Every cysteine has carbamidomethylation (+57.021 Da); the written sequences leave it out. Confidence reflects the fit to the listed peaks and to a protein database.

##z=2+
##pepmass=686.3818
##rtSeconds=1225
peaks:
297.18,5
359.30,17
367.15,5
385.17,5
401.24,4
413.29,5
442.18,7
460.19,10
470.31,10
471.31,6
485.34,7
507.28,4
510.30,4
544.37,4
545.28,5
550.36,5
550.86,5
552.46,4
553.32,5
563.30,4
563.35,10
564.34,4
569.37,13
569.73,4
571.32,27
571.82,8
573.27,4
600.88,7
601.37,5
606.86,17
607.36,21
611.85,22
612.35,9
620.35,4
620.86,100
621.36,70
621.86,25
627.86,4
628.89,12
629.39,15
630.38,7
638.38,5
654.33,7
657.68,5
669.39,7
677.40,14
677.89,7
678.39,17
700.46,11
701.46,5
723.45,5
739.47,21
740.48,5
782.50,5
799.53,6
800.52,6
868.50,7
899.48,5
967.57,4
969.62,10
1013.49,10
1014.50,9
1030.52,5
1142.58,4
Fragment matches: 359.30 [y3]; 544.37 [y5]; 700.46 [y6]; 799.53 [y7]; 969.62 [y9]; 485.34 [y9^2+]; 628.89 [y12^2+]; 460.19 [b5]; 573.27 [b6]; 1013.49 [b10]; 571.32 [b11^2+]; 620.86 [b12^2+]; 470.31 [y4-17]; 782.50 [y7-17]; 385.17 [b4-18]; 442.18 [b5-18]; 654.33 [b7-18]; 868.50 [b9-17]; 545.28 [a6]; 677.40 [precursor-18^2+]; 701.46 [y6 M+1]
Suggested sequence: DGTEGLVRGQKVL
How sure: 99%
Modified residues: none
Intensity explained: 41%
Bonds covered: 9 of 12
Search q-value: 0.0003
From protein: ATP synthase F(1) complex subunit beta, mitochondrial (ATP5F1B, P06576)
Protein's organism: Homo sapiens
Observed mass: 1370.749 Da
Specificity: one end was not made by the enzyme

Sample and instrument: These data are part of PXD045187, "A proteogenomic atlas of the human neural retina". The material is from Homo sapiens. Sample details: material: neural retina; clinical group: healthy (no visual impairment). Proteins were digested with chymotrypsin. Acquisition was done on timsTOF Pro 2. The fragment scans are low resolution (about ±0.5 m/z).